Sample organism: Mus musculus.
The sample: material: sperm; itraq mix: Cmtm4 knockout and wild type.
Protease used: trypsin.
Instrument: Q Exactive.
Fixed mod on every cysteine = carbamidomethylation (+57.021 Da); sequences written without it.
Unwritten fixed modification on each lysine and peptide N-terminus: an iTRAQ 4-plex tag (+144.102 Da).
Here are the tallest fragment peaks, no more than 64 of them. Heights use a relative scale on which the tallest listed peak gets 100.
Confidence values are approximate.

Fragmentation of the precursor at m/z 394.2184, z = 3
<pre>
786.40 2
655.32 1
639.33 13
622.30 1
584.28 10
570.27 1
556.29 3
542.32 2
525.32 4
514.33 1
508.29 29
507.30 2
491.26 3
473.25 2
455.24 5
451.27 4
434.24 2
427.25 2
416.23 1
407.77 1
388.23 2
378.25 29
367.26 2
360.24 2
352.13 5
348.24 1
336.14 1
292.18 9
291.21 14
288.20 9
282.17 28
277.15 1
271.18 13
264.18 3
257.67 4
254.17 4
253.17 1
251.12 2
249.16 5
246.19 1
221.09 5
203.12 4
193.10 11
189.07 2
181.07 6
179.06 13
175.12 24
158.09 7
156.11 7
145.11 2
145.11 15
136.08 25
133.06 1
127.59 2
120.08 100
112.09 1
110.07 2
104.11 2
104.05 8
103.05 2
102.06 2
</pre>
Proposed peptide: HIFMGYLR
Conf.: confident, 99%
Could also be: none in contention
PTMs: only the fixed ones
Precursor error: -0.9 ppm
Explained intensity: 70%
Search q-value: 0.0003
From protein: long-chain-fatty-acid--CoA ligase (Acsbg3, Q08EE8)
Position in protein: 505-512
Organism: Mus musculus
Precursor neutral mass: 1179.633 Da
Interpreted peaks: 104.05 is Imm-M, 110.07 is Imm-H, 112.09 is Imm-R-NH3, 120.08 is Imm-F, 136.08 is Imm-Y, 145.11 is tag ion, 158.09 is y1-NH3, 175.12 is y1, 189.07 is int MG, 193.10 is int GY-CO, 221.09 is int GY, 249.16 is int YL-CO, 254.17 is a1, 271.18 is y2-NH3, 277.15 is int YL, 282.17 is b1, 288.20 is y2, 336.14 is int FMG, 352.13 is int MGY, 367.26 is a2, 434.24 is y3-NH3, 451.27 is y3, 491.26 is y4-NH3, 508.29 is y4, 514.33 is a3, 542.32 is b3, 622.30 is y5-NH3, 639.33 is y5, 786.40 is y6